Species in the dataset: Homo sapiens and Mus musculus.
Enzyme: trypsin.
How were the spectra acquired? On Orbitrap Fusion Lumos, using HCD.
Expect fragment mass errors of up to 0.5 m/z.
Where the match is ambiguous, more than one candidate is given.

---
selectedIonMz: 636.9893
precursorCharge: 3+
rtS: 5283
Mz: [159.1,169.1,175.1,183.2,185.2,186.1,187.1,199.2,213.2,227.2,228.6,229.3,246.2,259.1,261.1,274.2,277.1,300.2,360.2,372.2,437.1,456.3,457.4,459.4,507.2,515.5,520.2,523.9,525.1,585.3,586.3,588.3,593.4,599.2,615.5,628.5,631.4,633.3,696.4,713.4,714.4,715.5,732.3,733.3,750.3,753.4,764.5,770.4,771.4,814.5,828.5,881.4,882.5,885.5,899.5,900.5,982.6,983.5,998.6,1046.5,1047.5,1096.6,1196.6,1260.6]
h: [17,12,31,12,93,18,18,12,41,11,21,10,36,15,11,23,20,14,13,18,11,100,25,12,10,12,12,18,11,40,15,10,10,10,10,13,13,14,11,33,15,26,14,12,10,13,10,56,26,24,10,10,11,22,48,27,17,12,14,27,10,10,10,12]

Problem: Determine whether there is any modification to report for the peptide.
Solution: Yes, oxidation on M8.

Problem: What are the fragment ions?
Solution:
- 175.1: y1 +R
- 246.2: y2 +A
- 456.3: y4 +PI
- 585.3: y5 +E
- 713.4: y6 +Q
- 770.4: y7 +G
- 899.5: y8 +E
- 1046.5: y9 +M[Oxidation]
- 523.9: y9++
- 1260.6: y11 +TL
- 213.2: b2 +LV
- 300.2: b3 +S
- 750.3: b6 +WYT
- 1196.6: b10
- 696.4: y6-NH3
- 753.4: y7-NH3
- 881.4: y8-H2O
- 882.5: y8-NH3
- 185.2: a2
- 159.1: W immonium
- 457.4: y4 isotope
- 586.3: y5 isotope
- 714.4: y6 isotope
- 771.4: y7 isotope
- 900.5: y8 isotope
- 1047.5: y9 isotope

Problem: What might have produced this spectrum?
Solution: LVSWYTLM[Oxidation]EGQEPIAR
How sure: 0.99

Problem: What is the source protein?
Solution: Ubiquitin carboxyl-terminal hydrolase 15 (USP15, Q9Y4E8, Homo sapiens), residues 100 to 115; the same sequence is also encoded elsewhere (other genes: 1).

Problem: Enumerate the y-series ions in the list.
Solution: y1, y2, y4, y5, y6, y7, y8, y9 and y11.